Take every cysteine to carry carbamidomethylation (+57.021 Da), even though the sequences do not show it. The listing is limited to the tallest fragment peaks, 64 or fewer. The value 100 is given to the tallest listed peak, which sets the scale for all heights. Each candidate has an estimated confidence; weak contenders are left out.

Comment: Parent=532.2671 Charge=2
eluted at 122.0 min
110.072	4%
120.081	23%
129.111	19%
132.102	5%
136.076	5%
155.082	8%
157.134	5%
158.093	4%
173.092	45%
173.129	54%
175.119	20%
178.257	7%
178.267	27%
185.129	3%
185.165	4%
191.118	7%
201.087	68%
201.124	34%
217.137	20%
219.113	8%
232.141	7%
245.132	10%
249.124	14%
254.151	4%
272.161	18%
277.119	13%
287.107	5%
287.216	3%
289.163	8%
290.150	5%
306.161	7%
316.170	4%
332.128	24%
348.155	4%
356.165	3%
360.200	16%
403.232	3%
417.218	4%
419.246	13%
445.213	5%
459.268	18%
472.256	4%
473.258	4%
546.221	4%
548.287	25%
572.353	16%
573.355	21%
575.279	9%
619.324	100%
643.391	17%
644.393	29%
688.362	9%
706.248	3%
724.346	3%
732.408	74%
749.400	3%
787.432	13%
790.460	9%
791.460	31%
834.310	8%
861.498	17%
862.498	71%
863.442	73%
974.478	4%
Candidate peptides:
1. AEMLAELMR (prob. 99%)
Modifications: none
Calculated monoisotopic mass: 1062.5202 Da
Cleavages seen: 7 of 8
Taxon: Rhizobium etli
Neutral mass: 1062.520 Da
Fragment assignments:
110.072	4% none
120.081	23% none
129.111	19% none
132.102	5% none
136.076	5% none
155.082	8% none
157.134	5% internal LA-CO
158.093	4% y1-NH3
173.092	45% a2
173.129	54% none
175.119	20% y1
178.257	7% none
178.267	27% none
185.129	3% internal LA
185.165	4% none
191.118	7% none
201.087	68% b2
201.124	34% none
217.137	20% internal ML-CO
219.113	8% none
232.141	7% none
245.132	10% internal ML
249.124	14% none
254.151	4% none
272.161	18% none
277.119	13% none
287.107	5% none
287.216	3% none
289.163	8% none
290.150	5% none
306.161	7% y2
316.170	4% internal MLA
332.128	24% b3
348.155	4% none
356.165	3% none
360.200	16% none
403.232	3% none
417.218	4% a4
419.246	13% y3
445.213	5% b4
459.268	18% none
472.256	4% none
473.258	4% none
546.221	4% none
548.287	25% y4
572.353	16% none
573.355	21% none
575.279	9% none
619.324	100% y5
643.391	17% none
644.393	29% none
688.362	9% none
706.248	3% none
724.346	3% none
732.408	74% y6
749.400	3% none
787.432	13% none
790.460	9% none
791.460	31% none
834.310	8% none
861.498	17% none
862.498	71% none
863.442	73% y7
974.478	4% y8-H2O
Probably co-isolated: SIAFALVAGGR [z=2] - b2 = 201.124 | y2 = 232.141 | b3 = 272.161 | y3 = 289.163 | y4 = 360.200 | y5 = 459.268 | y6 = 572.353 | y7 = 643.391 | y8 = 790.460 | y9 = 861.498

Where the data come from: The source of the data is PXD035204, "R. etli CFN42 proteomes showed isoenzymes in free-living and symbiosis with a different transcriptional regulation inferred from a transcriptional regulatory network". Derived from Rhizobium etli CFN 42. The sample: strain: CFN42; material: free-living cells; setting: free-living culture; time: 6 h growth; medium: minimal medium with ammonium chloride and succinate. The sample was digested using trypsin. Recorded with HCD fragmentation (instrument: LTQ).